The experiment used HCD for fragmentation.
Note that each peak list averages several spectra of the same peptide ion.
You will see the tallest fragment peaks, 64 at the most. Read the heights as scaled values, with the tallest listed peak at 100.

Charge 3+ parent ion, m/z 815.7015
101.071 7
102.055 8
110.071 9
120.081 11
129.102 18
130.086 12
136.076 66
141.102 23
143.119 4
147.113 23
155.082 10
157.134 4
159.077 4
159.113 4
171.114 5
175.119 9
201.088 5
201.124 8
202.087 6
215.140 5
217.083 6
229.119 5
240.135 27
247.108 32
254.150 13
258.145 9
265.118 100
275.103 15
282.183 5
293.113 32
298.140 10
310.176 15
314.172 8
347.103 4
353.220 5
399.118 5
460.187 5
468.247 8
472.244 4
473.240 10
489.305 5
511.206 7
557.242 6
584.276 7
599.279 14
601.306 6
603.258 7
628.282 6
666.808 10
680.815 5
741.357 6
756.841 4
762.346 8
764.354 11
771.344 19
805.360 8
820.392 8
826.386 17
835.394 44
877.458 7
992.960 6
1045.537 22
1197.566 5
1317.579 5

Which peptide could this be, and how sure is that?
EYAPAEDPGVVSVSEIYQYYK, carrying a potassium ion in place of a proton (+37.956 Da) at an undetermined site
Estimated probability: 0.99

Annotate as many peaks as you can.
101.071 (imm Q), 102.055 (a1), 129.102 (y1-H2O), 130.086 (y1-NH3), 136.076 (imm Y), 147.113 (y1), 155.082 (PG internal), 201.088 (AE internal), 240.135 (APA internal), 254.150 (PGV internal), 265.118 (a2), 275.103 (b2-H2O), 293.113 (b2), 298.140 (PAE internal), 310.176 (y2), 353.220 (PGVV internal), 473.240 (y3), 557.242 (y8-H2O^2), 584.276 (y4-NH3), 601.306 (y4), 764.354 (y5), 826.386 (y14-H2O^2), 835.394 (y14^2), 877.458 (y6), 992.960 (y17^2), 1317.579 (y10)

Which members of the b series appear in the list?
b2.

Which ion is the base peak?
The peak at m/z 265.118 belongs to a2, i.e. the first 2 residues (EY), charge 1+, minus CO.